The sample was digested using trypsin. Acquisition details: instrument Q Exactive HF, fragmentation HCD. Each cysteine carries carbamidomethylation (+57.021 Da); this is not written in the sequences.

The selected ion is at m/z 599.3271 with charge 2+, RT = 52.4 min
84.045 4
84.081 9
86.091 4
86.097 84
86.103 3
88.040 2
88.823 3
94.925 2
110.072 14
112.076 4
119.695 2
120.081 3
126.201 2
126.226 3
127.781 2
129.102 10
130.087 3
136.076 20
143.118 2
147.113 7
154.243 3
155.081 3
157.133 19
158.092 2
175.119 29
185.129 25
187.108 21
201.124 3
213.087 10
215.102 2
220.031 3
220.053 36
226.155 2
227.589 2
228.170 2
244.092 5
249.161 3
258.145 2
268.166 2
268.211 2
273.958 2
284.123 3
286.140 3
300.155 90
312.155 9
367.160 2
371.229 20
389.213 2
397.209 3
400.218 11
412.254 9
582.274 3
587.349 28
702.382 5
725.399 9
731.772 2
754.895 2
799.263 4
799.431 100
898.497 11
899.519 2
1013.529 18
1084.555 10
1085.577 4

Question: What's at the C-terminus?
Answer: The residue is arginine (R).

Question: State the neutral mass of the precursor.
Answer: 1196.640 Da, i.e. (m/z − 1.00728) × 2.

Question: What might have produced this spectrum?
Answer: IADVPDVVVDR
Assignment confidence: secure
Next best: -

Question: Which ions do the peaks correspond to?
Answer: 86.097 immonium L/I; 88.040 immonium D; 157.133 a2; 158.092 y1-NH3; 175.119 y1; 185.129 b2; 187.108 int DV-CO; 213.087 int PD; 215.102 int DV; 286.140 int ADV; 300.155 b3; 312.155 int DVP; 389.213 y3; 400.218 y7++; 587.349 y5; 702.382 y6; 799.431 y7; 898.497 y8; 1013.529 y9; 1084.555 y10